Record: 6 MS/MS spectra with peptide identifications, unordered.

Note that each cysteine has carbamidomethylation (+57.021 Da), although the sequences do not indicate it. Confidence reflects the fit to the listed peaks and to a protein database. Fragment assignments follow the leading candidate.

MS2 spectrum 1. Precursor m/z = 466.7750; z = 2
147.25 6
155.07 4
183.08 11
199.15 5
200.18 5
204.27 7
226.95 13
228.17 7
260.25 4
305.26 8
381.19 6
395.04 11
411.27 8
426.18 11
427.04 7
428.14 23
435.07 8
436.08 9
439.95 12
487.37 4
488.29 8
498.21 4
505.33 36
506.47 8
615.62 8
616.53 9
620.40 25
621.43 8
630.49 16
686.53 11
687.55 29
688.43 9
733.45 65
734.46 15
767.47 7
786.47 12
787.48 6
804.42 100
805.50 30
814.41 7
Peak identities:
147.25  y1 +K
204.27  y2 +G
305.26  y3 +T
505.33  y5 +SL
620.40  y6 +N[Deamidated]
733.45  y7 +L
804.42  y8 +A
200.18  b2 +KA
428.14  b4 +LN[Deamidated]
786.47  b8
488.29  y5-NH3
183.08  b2-NH3
411.27  b4-NH3
498.21  b5-NH3
506.47  y5 iso1
621.43  y6 iso1
734.46  y7 iso1
805.50  y8 iso1
Call: KALN[Deamidated]SLTGK
Confidence in the match: 0.99

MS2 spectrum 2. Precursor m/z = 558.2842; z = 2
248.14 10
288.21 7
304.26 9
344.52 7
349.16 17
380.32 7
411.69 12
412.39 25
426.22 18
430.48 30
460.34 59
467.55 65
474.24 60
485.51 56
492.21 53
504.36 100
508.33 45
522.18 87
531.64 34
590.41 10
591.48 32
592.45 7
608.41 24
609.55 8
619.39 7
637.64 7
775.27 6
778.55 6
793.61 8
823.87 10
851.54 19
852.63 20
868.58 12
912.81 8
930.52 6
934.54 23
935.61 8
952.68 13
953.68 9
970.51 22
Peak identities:
248.14  y2 +TK
508.33  y4 +PY
637.64  y5 +Q[Deamidated]
793.61  y6 +R
930.52  y7 +H
608.41  b5
868.58  b7 +PY
619.39  y5-H2O
970.51  y8-NH3
590.41  b5-H2O
851.54  b7-NH3
952.68  b8-NH3
485.51  b8++ or y8-H2O++
609.55  b5 iso1
953.68  b8-NH3 iso1
Call: QGHRQ[Deamidated]PYTK
Confidence in the match: 0.95

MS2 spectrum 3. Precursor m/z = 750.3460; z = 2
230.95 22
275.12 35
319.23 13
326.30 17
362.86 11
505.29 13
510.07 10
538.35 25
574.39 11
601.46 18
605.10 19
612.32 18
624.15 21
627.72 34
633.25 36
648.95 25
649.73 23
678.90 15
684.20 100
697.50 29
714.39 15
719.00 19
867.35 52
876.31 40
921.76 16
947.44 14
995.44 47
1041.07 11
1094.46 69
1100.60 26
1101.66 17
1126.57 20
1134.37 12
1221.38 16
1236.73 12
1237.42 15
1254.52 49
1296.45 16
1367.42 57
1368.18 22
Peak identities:
505.29  y4
633.25  y5 +Q
876.31  y7 +DQ
947.44  y8 +A
1094.46  y9 +F
624.15  b5
867.35  b7 +DQ
995.44  b8 +Q
1126.57  b9 +M
1254.52  b10 +Q
1237.42  b10-NH3
Call: IYEFADQQMQIN
Confidence in the match: 0.99

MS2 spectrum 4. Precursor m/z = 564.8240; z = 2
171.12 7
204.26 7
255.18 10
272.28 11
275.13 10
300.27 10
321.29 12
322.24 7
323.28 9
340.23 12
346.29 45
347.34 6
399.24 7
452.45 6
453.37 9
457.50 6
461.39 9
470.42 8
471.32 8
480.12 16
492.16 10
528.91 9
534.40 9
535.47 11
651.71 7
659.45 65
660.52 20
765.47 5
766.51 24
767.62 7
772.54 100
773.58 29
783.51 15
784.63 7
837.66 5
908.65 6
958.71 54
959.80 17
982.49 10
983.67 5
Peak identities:
204.26  y2 +GK
275.13  y3 +A
346.29  y4 +A
461.39  y5 +D
659.45  y7 +VV
772.54  y8 +L
958.71  y9 +W
480.12  y9++
171.12  b1 +[Acetyl]-K
470.42  b3 +WL
783.51  b6 +VVD
982.49  b9 +AAG
321.29  y7-H2O++
340.23  b2-NH3
452.45  b3-H2O
453.37  b3-NH3
765.47  b6-H2O
766.51  b6-NH3
837.66  b7-NH3
908.65  b8-NH3
660.52  y7 iso1
767.62  b6-NH3 iso1
773.58  y8 iso1
784.63  b6 iso1
959.80  y9 iso1
983.67  b9 iso1
Call: [Acetyl]-KWLVVDAAGK
Confidence in the match: 0.90

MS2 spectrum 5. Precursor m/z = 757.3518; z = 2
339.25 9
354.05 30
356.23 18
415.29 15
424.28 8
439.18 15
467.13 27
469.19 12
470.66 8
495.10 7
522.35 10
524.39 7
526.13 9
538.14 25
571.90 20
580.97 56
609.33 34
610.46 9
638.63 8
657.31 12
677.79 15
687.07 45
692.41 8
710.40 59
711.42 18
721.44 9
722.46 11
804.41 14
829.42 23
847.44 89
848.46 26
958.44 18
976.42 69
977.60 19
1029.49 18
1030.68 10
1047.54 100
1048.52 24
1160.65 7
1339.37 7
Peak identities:
522.35  y4
609.33  y5 +S
710.40  y6 +T
847.44  y7 +H
424.28  y7++
976.42  y8 +E
1047.54  y9 +A
524.39  y9++
1160.65  y10 +I
580.97  y10++
638.63  y11++ +D
687.07  y12++ +P
354.05  b3 +[Formyl]-LPD
467.13  b4 +I
538.14  b5 +A
804.41  b7 +EH
1339.37  b12
692.41  y6-H2O
829.42  y7-H2O
415.29  y7-H2O++
958.44  y8-H2O
1029.49  y9-H2O
571.90  y10-H2O++
439.18  a4
610.46  y5 iso1
711.42  y6 iso1
848.46  y7 iso1
977.60  y8 iso1
1030.68  y9-H2O iso1
1048.52  y9 iso1
Call: [Formyl]-LPDIAEHTSSMER
Confidence in the match: 0.90

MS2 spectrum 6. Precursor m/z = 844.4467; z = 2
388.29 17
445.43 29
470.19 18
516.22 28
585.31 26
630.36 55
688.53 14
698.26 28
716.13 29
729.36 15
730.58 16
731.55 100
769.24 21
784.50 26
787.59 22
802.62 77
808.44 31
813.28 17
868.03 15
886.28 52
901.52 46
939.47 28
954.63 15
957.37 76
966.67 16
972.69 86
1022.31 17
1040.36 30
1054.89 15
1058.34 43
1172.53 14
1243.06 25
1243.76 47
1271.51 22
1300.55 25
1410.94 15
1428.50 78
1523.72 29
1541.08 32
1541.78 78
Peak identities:
388.29  y3 +QIK
445.43  y4 +G
516.22  y5 +A
630.36  y6 +N
731.55  y7 +T
802.62  y8 +A
901.52  y9 +V
972.69  y10 +A
1271.51  y13 +ADI
716.13  b7
886.28  b9 +AV
957.37  b10 +A
1058.34  b11 +T
1172.53  b12 +N
1243.76  b13 +A
1300.55  b14 +G
1428.50  b15 +Q
1541.78  b16 +I
784.50  y8-H2O
954.63  y10-H2O
470.19  b5-H2O
585.31  b6-H2O
698.26  b7-H2O
769.24  b8-H2O
939.47  b10-H2O
1523.72  b16-H2O
688.53  a7
Call: DSTIADIAVATNAGQIK
Confidence in the match: 0.99

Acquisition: Sample source (organism): Bacillus subtilis subsp. subtilis str. 168. enzyme=trypsin. Data acquired on Q Exactive Plus. Fragment tolerance: 0.5 m/z.